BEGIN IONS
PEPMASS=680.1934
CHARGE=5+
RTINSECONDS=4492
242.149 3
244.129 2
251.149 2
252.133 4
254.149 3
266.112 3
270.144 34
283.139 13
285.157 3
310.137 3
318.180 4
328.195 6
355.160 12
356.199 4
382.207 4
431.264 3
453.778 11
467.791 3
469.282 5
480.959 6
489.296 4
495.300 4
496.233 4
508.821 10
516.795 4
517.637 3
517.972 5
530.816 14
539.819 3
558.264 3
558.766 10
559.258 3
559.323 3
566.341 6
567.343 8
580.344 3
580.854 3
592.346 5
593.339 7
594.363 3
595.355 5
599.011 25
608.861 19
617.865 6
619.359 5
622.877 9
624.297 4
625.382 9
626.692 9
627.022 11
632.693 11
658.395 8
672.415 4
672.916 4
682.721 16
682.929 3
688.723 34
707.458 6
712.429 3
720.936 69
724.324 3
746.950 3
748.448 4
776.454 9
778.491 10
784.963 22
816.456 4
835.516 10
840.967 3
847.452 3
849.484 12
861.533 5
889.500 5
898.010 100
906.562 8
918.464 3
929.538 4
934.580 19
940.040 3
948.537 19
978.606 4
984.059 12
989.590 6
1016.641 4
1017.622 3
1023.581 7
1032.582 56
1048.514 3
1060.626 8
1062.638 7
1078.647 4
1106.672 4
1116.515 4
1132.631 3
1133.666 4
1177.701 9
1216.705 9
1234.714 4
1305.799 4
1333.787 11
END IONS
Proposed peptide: GVAGALRPLVQATVPATPEQPVLDLKRPFLSR
Match confidence: 0.99
Alternatives: nothing close
Molecular formula: C154H258N44O42
Precursor mass error: -2.9 ppm
Intensity explained: 70%
Cleavages seen: 21 of 31
Precursor neutral mass: 3395.931 Da
Residues the ladder does not order: G1-G4, P8-L9, L25-R27, P28-R32
Explained peaks: 242.149: internal GAL, 252.133: internal PAT-18, 270.144: internal PAT, 285.157: b4, 328.195: a5, 355.160: internal PEQ, 356.199: b5, 467.791: b10^2, 469.282: b6, 480.959: y12^3, 508.821: y8^2, 566.341: y9^2, 567.343: b12^2, 599.011: y15^3, 608.861: b13-18^2, 617.865: b13^2, 619.359: y5, 622.877: y10^2, 624.297: internal PATPEQ, 625.382: b7, 632.693: y16^3, 658.395: b14-18^2, 672.415: y11^2, 672.916: y11^2+i, 688.723: y18^3, 712.429: y12-17^2, 720.936: y12^2, 776.454: y13-17^2, 784.963: y13^2, 835.516: b9, 840.967: y14-17^2, 849.484: y14^2, 889.500: y15-17^2, 898.010: y15^2, 934.580: b10, 940.040: y16-17^2, 948.537: y16^2, 984.059: y17^2, 1016.641: y8, 1023.581: y18-18^2, 1032.582: y18^2, 1062.638: b11, 1132.631: y20^2, 1133.666: b12, 1216.705: b13-18, 1234.714: b13, 1305.799: a14, 1333.787: b14

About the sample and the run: The specimen is from Homo sapiens. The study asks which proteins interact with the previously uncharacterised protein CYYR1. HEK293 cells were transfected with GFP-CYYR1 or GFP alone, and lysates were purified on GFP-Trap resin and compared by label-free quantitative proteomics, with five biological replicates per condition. Sample conditions: strain: HEK293; material: cell lysate; extract: GFP-Trap affinity pull-down. The digestion used trypsin. Instrument used: Q Exactive HF-X. Fragmentation used: HCD.